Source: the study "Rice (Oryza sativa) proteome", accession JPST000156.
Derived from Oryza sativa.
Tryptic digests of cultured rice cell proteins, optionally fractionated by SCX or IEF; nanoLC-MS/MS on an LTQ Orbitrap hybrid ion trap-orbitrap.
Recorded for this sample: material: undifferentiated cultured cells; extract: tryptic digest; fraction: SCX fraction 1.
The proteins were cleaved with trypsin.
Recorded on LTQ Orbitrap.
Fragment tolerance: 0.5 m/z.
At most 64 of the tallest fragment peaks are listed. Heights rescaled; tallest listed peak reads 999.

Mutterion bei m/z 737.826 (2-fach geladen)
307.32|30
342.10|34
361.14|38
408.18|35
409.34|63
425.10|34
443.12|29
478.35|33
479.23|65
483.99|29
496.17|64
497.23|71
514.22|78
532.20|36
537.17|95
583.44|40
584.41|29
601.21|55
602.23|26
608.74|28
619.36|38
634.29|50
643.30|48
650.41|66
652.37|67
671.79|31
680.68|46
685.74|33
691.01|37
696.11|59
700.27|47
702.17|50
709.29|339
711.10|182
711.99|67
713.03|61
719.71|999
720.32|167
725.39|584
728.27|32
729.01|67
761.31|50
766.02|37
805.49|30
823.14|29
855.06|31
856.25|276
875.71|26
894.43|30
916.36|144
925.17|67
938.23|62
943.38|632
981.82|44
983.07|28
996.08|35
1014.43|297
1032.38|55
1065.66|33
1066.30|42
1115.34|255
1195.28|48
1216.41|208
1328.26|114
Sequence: NGSTTASFGDQFDK
Confidence: very strong, 99%
Modified residues: none; Elemental formula: C62H91N17O25; Monoisotopic mass: 1473.6372 Da; Cleavages seen: 10 of 13; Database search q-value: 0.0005; Observed mass: 1473.637 Da; Residues whose order the peaks leave open: N1-S3, F12-D13
Peak labels: y4 (537.17), y6 (709.29), y7 (856.25), y8 (943.38), y9 (1014.43), y10 (1115.34), y11 (1216.41), y11++ (608.74), b6 (532.20), b7 (619.36), b9 (823.14), b10 (938.23), b11 (1066.30), b13 (1328.26), y5-H2O (634.29), b4-H2O (342.10), b5-H2O (443.12), b6-H2O (514.22), b7-H2O (601.21), b12-H2O (1195.28)